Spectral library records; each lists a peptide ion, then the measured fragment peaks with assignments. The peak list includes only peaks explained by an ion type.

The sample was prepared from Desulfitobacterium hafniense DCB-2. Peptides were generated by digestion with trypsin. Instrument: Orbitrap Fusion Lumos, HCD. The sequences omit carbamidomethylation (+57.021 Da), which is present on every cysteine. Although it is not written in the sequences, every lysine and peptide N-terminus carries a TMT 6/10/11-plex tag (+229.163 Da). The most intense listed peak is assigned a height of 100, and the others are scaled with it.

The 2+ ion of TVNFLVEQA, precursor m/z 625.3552
<pre>
101.072 → 2 immonium Q
102.056 → 4 immonium E
120.081 → 17 immonium F
200.104 → 23 y2-H2O
201.088 → 25 y2-NH3
201.125 → 5 internal-VE-CO
218.115 → 5 y2
229.120 → 5 internal-VE
230.172 → 7 whole tag
240.099 → 21 internal-EQ-H2O
258.110 → 3 internal-EQ
303.225 → 4 a1
329.148 → 2 y3-H2O
330.132 → 4 y3-NH3
331.220 → 14 b1
402.295 → 4 a2
412.279 → 2 b2-H2O
430.290 → 17 b2
516.339 → 6 a3
544.333 → 83 b3
663.408 → 42 a4
691.403 → 100 b4
776.493 → 13 a5
787.462 → 2 b5-NH3
804.488 → 50 b5
875.562 → 2 a6
903.557 → 10 b6
1032.600 → 3 b7
</pre>
Probability: 99%

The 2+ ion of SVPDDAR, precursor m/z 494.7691
<pre>
112.087 → 2 immonium R-NH3
158.093 → 9 y1-NH3
175.120 → 24 y1
213.088 → 3 internal-PD
229.130 → 8 y2-NH3
230.171 → 12 whole tag
246.157 → 100 y2
289.209 → 4 a1
317.204 → 22 b1
328.115 → 8 internal-PDD
344.158 → 2 y3-NH3
361.184 → 15 y3
388.278 → 13 a2
398.262 → 3 b2-H2O
399.153 → 2 internal-PDDA
416.273 → 27 b2
556.238 → 5 y5-NH3
573.265 → 7 y5
628.353 → 15 b4
672.333 → 2 y6
743.380 → 38 b5
814.419 → 1 b6
</pre>
Probability: 98%

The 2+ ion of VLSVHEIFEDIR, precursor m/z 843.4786
<pre>
110.072 → 14 immonium H
175.120 → 19 y1
230.171 → 39 whole tag
267.110 → 6 internal-HE
271.177 → 7 y2-NH3
288.204 → 100 y2
301.245 → 20 a1
329.240 → 18 b1
380.195 → 5 internal-HEI
442.325 → 21 b2
447.768 → 31 b6++
504.309 → 5 b7++
511.347 → 8 b3-H2O
529.357 → 27 b3
600.430 → 7 a4
610.413 → 5 b4-H2O
628.426 → 22 b4
699.878 → 5 b10++
765.485 → 10 b5
792.429 → 8 y6
894.527 → 25 b6
921.469 → 5 y7
1007.612 → 7 b7
1058.530 → 14 y8
1154.685 → 4 b8
1157.596 → 8 y9
1244.629 → 18 y10
1283.728 → 5 b9
1357.714 → 18 y11
1398.750 → 13 b10
</pre>
Probability: 99%

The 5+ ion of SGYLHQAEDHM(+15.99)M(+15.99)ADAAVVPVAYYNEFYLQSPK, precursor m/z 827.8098
<pre>
110.072 → 10 immonium H
120.081 → 14 immonium F
136.076 → 57 immonium Y
169.134 → 30 internal-VP-CO
197.129 → 23 internal-VP
230.171 → 17 whole tag
268.166 → 38 internal-PVA
376.277 → 29 y1
394.220 → 11 b5++
431.230 → 9 internal-PVAY
458.249 → 12 b6++
473.330 → 100 y2
537.289 → 9 b3
554.580 → 10 b12+++
560.362 → 51 y3
616.603 → 39 b14+++
640.282 → 38 b15+++
650.373 → 21 b4
663.961 → 22 b16+++
684.333 → 14 b10++
688.421 → 30 y4
757.852 → 9 b11++
787.432 → 12 b5
801.505 → 23 y5
924.400 → 17 b14++
959.919 → 24 b15++
964.569 → 15 y6
995.437 → 43 b16++
1044.972 → 19 b17++
1045.473 → 27 b17++ isotope
1094.507 → 18 b18++
1230.597 → 14 b9
</pre>
Probability: 99%